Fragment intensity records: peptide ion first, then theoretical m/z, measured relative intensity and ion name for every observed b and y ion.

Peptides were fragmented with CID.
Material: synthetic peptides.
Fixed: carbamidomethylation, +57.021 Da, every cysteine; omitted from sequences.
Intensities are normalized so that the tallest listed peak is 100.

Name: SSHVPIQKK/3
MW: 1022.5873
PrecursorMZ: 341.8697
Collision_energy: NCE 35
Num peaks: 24
138.108 1 y2++
147.113 29 y1
156.569 1 b3++
175.071 21 b2
202.137 2 y3++
206.103 2 b4++
254.629 17 b5++
275.208 7 y2
307.205 35 y5++
311.171 16 b6++
312.130 15 b3
356.739 24 y6++
375.201 4 b7++
403.266 48 y3
411.199 20 b4
425.269 100 y7++
439.248 31 b8++
468.785 29 y8++
508.251 16 b5
516.350 7 y4
613.403 29 y5
621.336 6 b6
712.472 1 y6
749.394 1 b7

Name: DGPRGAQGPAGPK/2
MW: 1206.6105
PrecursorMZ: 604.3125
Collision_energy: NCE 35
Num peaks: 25
173.056 1 b2
244.166 1 y2
301.187 1 y3
363.201 1 y8++
372.224 1 y4
426.210 1 b4
454.223 1 b10++
469.277 1 y5
482.733 1 b11++
483.231 1 b5
518.288 1 y11++
526.298 2 y6
531.260 1 b12++
546.799 100 y12++
554.268 1 b6
654.357 1 y7
682.327 1 b7
725.394 1 y8
739.348 1 b8
782.416 1 y9
836.401 1 b9
907.438 1 b10
938.517 1 y10
964.460 2 b11
1061.512 1 b12

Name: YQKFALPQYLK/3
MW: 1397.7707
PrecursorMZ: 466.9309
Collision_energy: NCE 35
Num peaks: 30
147.113 1 y1
212.134 1 y3++
260.197 1 y2
276.163 1 y4++
284.150 1 b4++
292.129 9 b2
319.668 2 b5++
324.689 66 y5++
376.211 59 b6++
381.231 5 y6++
416.750 1 y7++
420.224 1 b3
423.260 3 y3
424.737 2 b7++
488.766 1 b8++
490.284 1 y8++
551.319 4 y4
554.332 17 y9++
567.293 1 b4
570.298 1 b9++
618.361 4 y10++
626.840 1 b10++
638.330 10 b5
648.372 100 y5
751.414 23 b6
761.456 2 y6
832.493 1 y7
848.466 1 b7
976.525 1 b8
979.561 1 y8

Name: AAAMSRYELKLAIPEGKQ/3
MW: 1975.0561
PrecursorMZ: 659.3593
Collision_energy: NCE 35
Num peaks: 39
214.119 3 b3
231.121 1 y4++
275.171 4 y2
332.193 9 y3
336.190 1 y6++
345.159 1 b4
376.181 2 b7++
428.250 4 y8++
432.191 2 b5
461.235 2 y4
492.298 3 y9++
497.245 5 b9++
548.840 21 y10++
558.288 50 y5
561.292 12 b10++
588.292 19 b6
613.361 5 y11++
617.834 36 b11++
653.353 16 b12++
671.372 9 y6
709.895 36 b13++
742.409 21 y7
751.356 7 b7
758.421 4 b14++
816.459 13 y14++
822.943 46 b15++
851.453 31 b16++
855.493 16 y8
880.398 29 b8
915.501 100 b17++
917.498 11 y16++
953.017 2 y17++
983.588 3 y9
993.482 49 b9
1096.672 1 y10
1121.577 6 b10
1234.661 1 b11
1305.698 1 b12
1418.782 2 b13

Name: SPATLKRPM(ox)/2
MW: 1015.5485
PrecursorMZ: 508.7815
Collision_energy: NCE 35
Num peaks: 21
166.053 7 y1
185.092 15 b2
256.129 18 b3
263.106 24 y2
274.155 1 y4++
330.697 4 y5++
357.177 22 b4
381.221 26 y6++
416.739 43 y7++
419.207 52 y3
426.259 12 b8++
465.266 61 y8++
470.261 20 b5
547.302 100 y4
598.356 7 b6
660.386 57 y5
754.457 28 b7
761.434 75 y6
832.471 29 y7
851.510 4 b8
929.524 1 y8

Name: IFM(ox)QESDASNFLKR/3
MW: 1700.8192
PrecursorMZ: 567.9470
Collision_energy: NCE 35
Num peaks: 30
175.119 1 y1
261.160 7 b2
282.187 1 y4++
303.214 1 y2
339.208 1 y5++
382.724 1 y6++
408.195 2 b3
416.298 1 y3
418.243 7 y7++
475.756 3 y8++
519.272 10 y9++
536.254 5 b4
563.366 1 y4
583.794 7 y10++
647.823 23 y11++
665.296 2 b5
677.409 1 y5
721.341 100 y12++
752.328 1 b6
764.361 3 b13++
764.441 3 y6
794.875 34 y13++
835.478 1 y7
867.355 2 b7
938.392 1 b8
950.505 1 y8
1025.424 1 b9
1037.537 1 y9
1139.467 1 b10
1166.580 1 y10

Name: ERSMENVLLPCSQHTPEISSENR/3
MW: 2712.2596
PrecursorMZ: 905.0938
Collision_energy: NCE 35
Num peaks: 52
286.151 2 b2
289.162 8 y2
296.638 1 y5++
317.137 1 b5++
353.180 1 y6++
373.183 1 b3
374.158 1 b6++
417.701 3 y7++
418.204 2 y3
466.228 4 y8++
480.234 3 b8++
504.223 4 b4
505.237 5 y4
585.281 7 y10++
585.303 7 b10++
592.269 9 y5
633.266 7 b5
649.310 4 y11++
665.318 1 b11++
705.353 19 y6
747.309 7 b6
772.842 4 y13++
772.863 4 b13++
821.368 86 y14++
834.395 3 y7
841.393 34 b14++
846.377 15 b7
877.910 26 y15++
891.917 42 b15++
931.448 100 y8
934.452 6 y16++
940.443 4 b16++
959.461 25 b8
1032.496 29 y9
1061.506 9 b18++
1072.546 73 b9
1105.022 2 b19++
1105.529 2 y19++
1148.538 1 b20++
1169.555 14 y10
1169.598 14 b10
1213.060 3 b21++
1214.565 8 y21++
1297.613 2 y11
1329.629 3 b11
1384.645 3 y12
1416.661 3 b12
1544.676 9 y13
1544.720 9 b13
1641.729 12 y14
1681.778 2 b14
1754.813 1 y15

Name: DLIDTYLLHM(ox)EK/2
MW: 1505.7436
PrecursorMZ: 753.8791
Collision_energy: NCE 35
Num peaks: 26
229.118 12 b2
276.155 3 y2
342.202 11 b3
393.713 1 y6++
423.191 36 y3
457.229 12 b4
475.244 5 y7++
525.768 32 y8++
558.277 18 b5
560.250 93 y4
583.282 30 y9++
616.305 1 b10++
639.824 100 y10++
673.334 68 y5
696.366 47 y11++
721.340 25 b6
786.418 66 y6
834.424 39 b7
947.508 26 b8
949.481 51 y7
1050.529 65 y8
1084.567 39 b9
1165.556 85 y9
1231.603 12 b10
1278.640 12 y10
1360.645 12 b11

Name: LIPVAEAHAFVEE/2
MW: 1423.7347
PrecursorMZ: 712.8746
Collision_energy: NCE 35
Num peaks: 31
227.175 2 b2
277.103 2 y2
324.228 1 b3
366.172 1 y6++
376.171 3 y3
416.240 1 b8++
423.297 1 b4
466.211 1 y8++
494.334 1 b5
523.240 1 y4
525.293 3 b10++
551.264 1 y10++
574.827 3 b11++
594.277 1 y5
599.791 100 y11++
623.376 2 b6
639.348 12 b12++
656.333 1 y12++
694.413 9 b7
731.336 1 y6
802.373 1 y7
831.472 1 b8
902.509 1 b9
931.416 2 y8
1002.453 3 y9
1049.578 8 b10
1101.521 1 y10
1148.646 14 b11
1198.574 12 y11
1277.689 2 b12
1311.658 1 y12

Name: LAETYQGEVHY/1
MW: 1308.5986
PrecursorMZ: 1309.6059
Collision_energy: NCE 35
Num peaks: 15
415.219 1 b4
418.208 2 y3
547.251 2 y4
578.282 2 b5
604.273 12 y5
706.341 3 b6
732.331 3 y6
763.362 2 b7
892.405 11 b8
895.394 9 y7
991.473 20 b9
996.442 21 y8
1125.485 9 y9
1128.532 100 b10
1196.522 3 y10

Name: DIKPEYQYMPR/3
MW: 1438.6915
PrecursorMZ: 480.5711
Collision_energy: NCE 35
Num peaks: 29
136.589 1 y2++
175.119 1 y1
202.110 3 y3++
229.118 18 b2
272.172 11 y2
283.641 8 y4++
292.158 2 b5++
347.671 8 y5++
357.213 2 b3
373.690 5 b6++
403.212 21 y3
429.202 9 y6++
437.719 53 b7++
454.266 1 b4
493.724 1 y7++
519.251 18 b8++
542.250 7 y8++
566.276 64 y4
583.309 8 b5
584.771 5 b9++
606.298 100 y9++
633.297 1 b10++
662.840 1 y10++
694.334 5 y5
746.372 10 b6
857.397 1 y6
874.430 7 b7
1037.494 1 b8
1168.534 1 b9

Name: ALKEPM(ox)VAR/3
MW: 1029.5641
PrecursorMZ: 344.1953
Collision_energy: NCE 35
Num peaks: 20
157.115 20 b3++
173.116 1 y3++
175.119 2 y1
185.128 12 b2
246.156 2 y2
270.163 1 b5++
295.160 4 y5++
313.223 1 b3
345.224 1 y3
359.681 1 y6++
393.215 1 b7++
423.729 100 y7++
428.733 1 b8++
442.266 1 b4
480.271 10 y8++
492.260 1 y4
539.319 1 b5
589.313 1 y5
686.354 1 b6
718.355 1 y6

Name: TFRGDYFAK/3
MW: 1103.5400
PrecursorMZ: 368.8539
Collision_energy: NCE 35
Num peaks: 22
147.113 4 y1
183.113 3 y3++
203.116 2 b3++
218.150 6 y2
249.123 3 b2
264.644 4 y4++
289.140 7 b5++
322.158 1 y5++
350.669 2 y6++
365.218 1 y3
405.224 1 b3
428.719 51 y7++
444.206 2 b7++
462.246 1 b4
479.725 1 b8++
502.253 100 y8++
528.282 7 y4
577.273 2 b5
643.309 1 y5
700.330 1 y6
740.336 2 b6
887.405 1 b7

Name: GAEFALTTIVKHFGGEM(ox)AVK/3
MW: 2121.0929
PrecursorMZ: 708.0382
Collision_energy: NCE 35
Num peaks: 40
246.181 1 y2
258.108 7 b3
297.152 1 y5++
317.218 1 y3
354.173 1 y7++
405.177 7 b4
427.707 3 y8++
464.254 6 y4
476.214 15 b5
496.237 15 y9++
560.284 12 y10++
566.324 1 b11++
589.298 12 b6
593.296 2 y5
609.819 8 y11++
634.854 13 b12++
650.318 4 y6
666.361 19 y12++
690.346 12 b7
736.898 5 b14++
765.409 1 b15++
767.408 79 y14++
791.393 4 b8
823.950 80 y15++
829.930 2 b16++
854.408 18 y8
859.469 100 y16++
903.448 3 b17++
904.477 2 b9
938.967 7 b18++
991.467 14 y9
997.524 29 y18++
1003.546 4 b10
1033.043 1 y19++
1119.562 2 y10
1131.641 1 b11
1218.630 1 y11
1268.700 1 b12
1331.714 1 y12
1415.768 1 b13